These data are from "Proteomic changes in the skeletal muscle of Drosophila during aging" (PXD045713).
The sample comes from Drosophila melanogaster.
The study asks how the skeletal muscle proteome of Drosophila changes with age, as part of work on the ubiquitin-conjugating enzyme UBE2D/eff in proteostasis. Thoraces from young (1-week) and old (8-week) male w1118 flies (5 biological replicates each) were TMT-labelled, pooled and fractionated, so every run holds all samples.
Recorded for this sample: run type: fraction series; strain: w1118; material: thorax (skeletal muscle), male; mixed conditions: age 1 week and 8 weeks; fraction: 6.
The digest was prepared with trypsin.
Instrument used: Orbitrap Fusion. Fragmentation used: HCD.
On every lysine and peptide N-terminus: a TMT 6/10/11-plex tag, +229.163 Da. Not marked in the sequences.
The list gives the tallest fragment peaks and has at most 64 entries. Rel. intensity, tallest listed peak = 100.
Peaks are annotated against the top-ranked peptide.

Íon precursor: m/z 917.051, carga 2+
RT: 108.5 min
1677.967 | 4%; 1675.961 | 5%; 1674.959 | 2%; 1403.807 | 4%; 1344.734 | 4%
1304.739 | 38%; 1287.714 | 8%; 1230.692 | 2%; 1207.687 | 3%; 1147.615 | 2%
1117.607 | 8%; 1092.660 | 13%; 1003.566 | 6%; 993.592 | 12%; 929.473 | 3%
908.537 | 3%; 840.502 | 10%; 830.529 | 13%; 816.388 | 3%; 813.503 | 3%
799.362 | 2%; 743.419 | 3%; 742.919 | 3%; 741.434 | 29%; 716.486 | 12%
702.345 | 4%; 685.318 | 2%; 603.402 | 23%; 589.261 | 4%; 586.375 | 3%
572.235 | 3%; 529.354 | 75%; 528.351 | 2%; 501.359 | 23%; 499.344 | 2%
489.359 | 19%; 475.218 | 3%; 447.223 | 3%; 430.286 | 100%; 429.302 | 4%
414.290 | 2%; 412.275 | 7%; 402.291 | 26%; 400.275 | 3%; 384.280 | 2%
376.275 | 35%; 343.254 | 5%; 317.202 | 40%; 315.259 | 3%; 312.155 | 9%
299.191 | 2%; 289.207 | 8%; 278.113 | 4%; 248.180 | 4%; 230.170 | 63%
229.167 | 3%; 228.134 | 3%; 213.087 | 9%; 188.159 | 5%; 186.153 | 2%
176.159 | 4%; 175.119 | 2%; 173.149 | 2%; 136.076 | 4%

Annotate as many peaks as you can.
y1 +K 376.275
y2 +L 489.359
y3 +N 603.402
y4 +L 716.486
y5 +N 830.529
y6 +Y 993.592
y7 +V 1092.660
y8 +D 1207.687
y9 +P 1304.739
y10 +V 1403.807
b1 +S 317.202
b2 +L 430.286
b3 +V 529.354
b5 +PD 741.434
b6 +V 840.502
b7 +Y 1003.566
b8 +N 1117.607
b9 +L 1230.692
b10 +N 1344.734
y3-NH3 586.375
y5-NH3 813.503
y9-NH3 1287.714
b2-H2O 412.275
a1 289.207
a2 402.291
a3 501.359
precursor-NH3++ 908.537
int(PD) 213.087
int(NL) 228.134
int(YN) 278.113
int(VPD) 312.155
int(PDVY) 475.218
int(PDVYN) 589.261
int(PDVYNL) 702.345
imm(Y) 136.076
whole tag 230.170

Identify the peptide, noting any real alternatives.
SLVPDVYNLNLK
ID confidence: confident